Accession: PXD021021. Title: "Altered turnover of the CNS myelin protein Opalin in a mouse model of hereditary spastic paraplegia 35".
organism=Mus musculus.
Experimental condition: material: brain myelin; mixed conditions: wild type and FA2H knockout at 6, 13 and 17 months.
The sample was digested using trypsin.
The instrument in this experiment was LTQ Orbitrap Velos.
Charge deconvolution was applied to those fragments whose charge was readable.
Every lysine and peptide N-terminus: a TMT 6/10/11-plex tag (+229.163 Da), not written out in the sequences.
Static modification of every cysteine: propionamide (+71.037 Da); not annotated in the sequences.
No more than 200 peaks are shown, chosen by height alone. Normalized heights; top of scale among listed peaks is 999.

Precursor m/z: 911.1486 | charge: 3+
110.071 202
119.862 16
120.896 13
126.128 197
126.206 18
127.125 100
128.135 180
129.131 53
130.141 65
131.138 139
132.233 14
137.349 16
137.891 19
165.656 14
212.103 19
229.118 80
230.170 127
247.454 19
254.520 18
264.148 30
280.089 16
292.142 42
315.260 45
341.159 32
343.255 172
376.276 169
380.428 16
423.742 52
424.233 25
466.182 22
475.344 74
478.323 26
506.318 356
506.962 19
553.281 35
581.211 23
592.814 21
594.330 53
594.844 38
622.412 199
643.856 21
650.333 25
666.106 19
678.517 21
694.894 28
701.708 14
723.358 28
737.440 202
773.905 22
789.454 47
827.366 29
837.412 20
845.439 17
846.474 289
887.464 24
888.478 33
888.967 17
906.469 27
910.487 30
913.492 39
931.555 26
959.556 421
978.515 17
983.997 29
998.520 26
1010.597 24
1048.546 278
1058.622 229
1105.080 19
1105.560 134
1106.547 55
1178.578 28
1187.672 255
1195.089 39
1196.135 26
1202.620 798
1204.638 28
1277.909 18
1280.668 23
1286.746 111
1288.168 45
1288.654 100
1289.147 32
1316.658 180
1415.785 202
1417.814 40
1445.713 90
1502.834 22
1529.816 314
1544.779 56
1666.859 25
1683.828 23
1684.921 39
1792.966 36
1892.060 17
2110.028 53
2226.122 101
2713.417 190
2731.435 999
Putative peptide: LYPWGIVEVENPGHCDFVK
Confidence in the match: 0.99
Mods: only the fixed ones
Molecular formula: C122[13C]8H193N27[15N]2O33S
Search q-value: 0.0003
Species: Mus musculus
Ion assignments:
  110.071 imm H
  126.128 reporter ion
  127.125 reporter ion
  128.135 reporter ion
  129.131 reporter ion
  130.141 reporter ion
  131.138 reporter ion
  212.103 internal NP
  229.118 internal VE
  230.170 intact tag
  292.142 internal PGH
  315.260 a1
  341.159 internal PWG
  343.255 b1
  376.276 y1
  475.344 y2
  478.323 a2
  506.318 b2
  553.281 y7^2
  581.211 internal PGHCD
  592.814 y8-H2O^2
  622.412 y3
  650.333 y9-NH3^2
  723.358 y10^2
  737.440 y4
  789.454 b4
  837.412 y12^2
  846.474 b5
  931.555 a6
  959.556 b6
  1048.546 y6
  1058.622 b7
  1105.560 y7
  1178.578 b18^2
  1187.672 b8
  1195.089 y18^2
  1202.620 y8
  1286.746 b9
  1316.658 y9
  1415.785 b10
  1445.713 y10
  1529.816 b11
  1544.779 y11
  1666.859 b13-NH3
  2110.028 b16
  2226.122 y17
  2731.435 prec